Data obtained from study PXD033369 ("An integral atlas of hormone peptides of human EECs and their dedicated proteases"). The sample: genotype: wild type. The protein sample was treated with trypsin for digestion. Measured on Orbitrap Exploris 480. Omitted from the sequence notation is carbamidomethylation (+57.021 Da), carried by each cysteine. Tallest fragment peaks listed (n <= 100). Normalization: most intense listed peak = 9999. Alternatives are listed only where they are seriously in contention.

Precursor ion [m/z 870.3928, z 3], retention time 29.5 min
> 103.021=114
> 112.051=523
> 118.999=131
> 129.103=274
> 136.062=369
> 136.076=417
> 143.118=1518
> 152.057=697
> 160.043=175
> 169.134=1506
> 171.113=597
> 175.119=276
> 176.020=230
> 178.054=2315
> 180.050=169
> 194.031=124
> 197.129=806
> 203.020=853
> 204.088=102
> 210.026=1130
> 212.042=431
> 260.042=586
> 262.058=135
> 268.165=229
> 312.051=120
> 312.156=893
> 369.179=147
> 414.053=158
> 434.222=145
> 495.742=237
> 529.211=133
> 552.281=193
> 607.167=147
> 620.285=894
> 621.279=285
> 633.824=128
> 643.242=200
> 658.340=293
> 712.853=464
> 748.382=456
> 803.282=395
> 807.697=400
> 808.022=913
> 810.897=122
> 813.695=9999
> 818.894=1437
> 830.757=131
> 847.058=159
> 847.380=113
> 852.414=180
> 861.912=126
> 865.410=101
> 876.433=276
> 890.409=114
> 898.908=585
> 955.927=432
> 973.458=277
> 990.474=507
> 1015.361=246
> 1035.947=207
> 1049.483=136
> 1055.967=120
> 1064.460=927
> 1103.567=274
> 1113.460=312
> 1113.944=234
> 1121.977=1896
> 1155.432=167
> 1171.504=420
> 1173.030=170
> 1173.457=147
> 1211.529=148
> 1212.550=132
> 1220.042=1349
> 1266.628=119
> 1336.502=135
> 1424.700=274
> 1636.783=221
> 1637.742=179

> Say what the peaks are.
813.695	y21^3
1121.977	y19^2
143.118	a2
818.894	y14^2
1220.042	y21^2
1064.460	y18^2
620.285	y5
312.156	int. PVD
171.113	b2
898.908	y15^2
990.474	y8
712.853	y12^2
748.382	y6
955.927	y16^2
1171.504	y20^2
136.076	imm. Y
1113.460	y19-NH3^2
973.458	y8-NH3
876.433	y7
175.119	y1
1103.567	y9
1424.700	y12
495.742	y8^2
268.165	b3
1636.783	y14
1035.947	y17^2
552.281	y9^2
1211.529	y21-NH3^2
369.179	int. PVDG
434.222	y3
529.211	int. PVDGC
633.824	y10^2
1266.628	y10
890.409	y15-NH3^2

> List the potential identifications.
AVPVDGCNCPDGTYLNQKGECVR, probability 99%